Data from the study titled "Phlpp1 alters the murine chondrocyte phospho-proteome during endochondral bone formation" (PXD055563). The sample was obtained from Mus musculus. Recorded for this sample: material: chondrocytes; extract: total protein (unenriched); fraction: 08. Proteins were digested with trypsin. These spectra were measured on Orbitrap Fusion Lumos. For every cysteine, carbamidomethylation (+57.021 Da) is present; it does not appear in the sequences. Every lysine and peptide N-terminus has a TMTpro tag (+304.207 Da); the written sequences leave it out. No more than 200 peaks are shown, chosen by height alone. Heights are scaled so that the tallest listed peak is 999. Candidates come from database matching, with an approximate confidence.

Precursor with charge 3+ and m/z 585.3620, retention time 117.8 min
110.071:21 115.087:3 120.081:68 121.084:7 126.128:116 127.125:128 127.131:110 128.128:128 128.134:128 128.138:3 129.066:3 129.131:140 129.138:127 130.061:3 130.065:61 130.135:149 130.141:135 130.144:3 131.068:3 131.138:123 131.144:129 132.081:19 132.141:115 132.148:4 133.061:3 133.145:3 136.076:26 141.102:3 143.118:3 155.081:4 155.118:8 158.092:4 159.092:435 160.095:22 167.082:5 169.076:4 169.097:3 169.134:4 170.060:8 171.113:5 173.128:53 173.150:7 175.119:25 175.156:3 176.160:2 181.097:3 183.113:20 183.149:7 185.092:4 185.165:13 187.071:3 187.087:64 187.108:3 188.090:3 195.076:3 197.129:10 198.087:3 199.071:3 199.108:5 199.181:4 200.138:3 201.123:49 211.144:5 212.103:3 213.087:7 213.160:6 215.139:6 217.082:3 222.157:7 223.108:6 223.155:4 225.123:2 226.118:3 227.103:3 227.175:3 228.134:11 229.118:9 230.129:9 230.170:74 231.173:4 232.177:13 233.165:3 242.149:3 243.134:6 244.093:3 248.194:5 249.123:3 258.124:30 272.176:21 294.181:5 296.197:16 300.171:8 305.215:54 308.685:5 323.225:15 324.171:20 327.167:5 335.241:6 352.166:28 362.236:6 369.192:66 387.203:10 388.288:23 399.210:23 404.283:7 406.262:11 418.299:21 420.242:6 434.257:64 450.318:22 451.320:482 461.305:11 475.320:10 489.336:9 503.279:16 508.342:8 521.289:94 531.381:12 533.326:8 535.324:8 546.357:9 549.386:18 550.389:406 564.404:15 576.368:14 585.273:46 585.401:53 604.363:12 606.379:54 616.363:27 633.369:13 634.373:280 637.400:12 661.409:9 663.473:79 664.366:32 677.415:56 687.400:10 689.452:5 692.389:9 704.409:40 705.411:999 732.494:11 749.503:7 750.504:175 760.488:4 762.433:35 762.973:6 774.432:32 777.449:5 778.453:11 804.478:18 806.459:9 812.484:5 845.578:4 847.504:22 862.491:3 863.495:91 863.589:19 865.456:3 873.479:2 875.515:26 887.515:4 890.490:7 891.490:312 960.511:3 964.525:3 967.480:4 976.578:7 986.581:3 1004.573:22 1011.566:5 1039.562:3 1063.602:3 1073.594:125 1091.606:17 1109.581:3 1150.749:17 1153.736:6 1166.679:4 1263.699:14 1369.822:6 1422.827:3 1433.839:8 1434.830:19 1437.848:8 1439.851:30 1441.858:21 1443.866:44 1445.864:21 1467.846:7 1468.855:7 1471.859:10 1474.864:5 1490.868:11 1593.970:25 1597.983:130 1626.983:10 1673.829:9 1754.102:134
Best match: ESLAWLSLVK 99%
Formula: C70[13C]14H138N14[15N]4O21 | Theoretical neutral mass: 1753.0635 Da | Mass error: +0.4 ppm | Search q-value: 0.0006 | Protein: Deoxyribose-phosphate aldolase (Dera, Q91YP3) | Location: 264-273 | Organism: Mus musculus | Stretches of unproven order: none
Marked peaks:
ion	m/z
b4	705.411
y1	451.320
immonium W	159.092
y2	550.389
b5	891.490
b3	634.373
y4	750.504
reporter	130.135
reporter	129.131
reporter	130.141
reporter	131.144
reporter	128.128
reporter	128.134
reporter	127.125
reporter	129.138
b7-H2O	1073.594
reporter	131.138
reporter	126.128
reporter	132.141
reporter	127.131
b2	521.289
a5	863.495
y3	663.473
WLS-H2O internal	369.192
b1	434.257
a4	677.415
whole tag	305.215
a3	606.379
SL-CO internal	173.128
SL internal	201.123
AW internal	258.124
b3-H2O	616.363
b6	1004.573
immonium W isotope	160.095
WL-CO internal	272.176
SL-H2O internal	183.113
y5	863.589
b7	1091.606
b2-H2O	503.279
LV-CO internal	185.165
y4-H2O	732.494
a1	406.262
WLS internal	387.203
b4-H2O	687.400
AW-CO internal	230.129
WL internal	300.171
a6	976.578
LV internal	213.160
y5-H2O	845.578
reporter	132.148
reporter	133.145
reporter	130.144
reporter	128.138
b5-H2O	873.479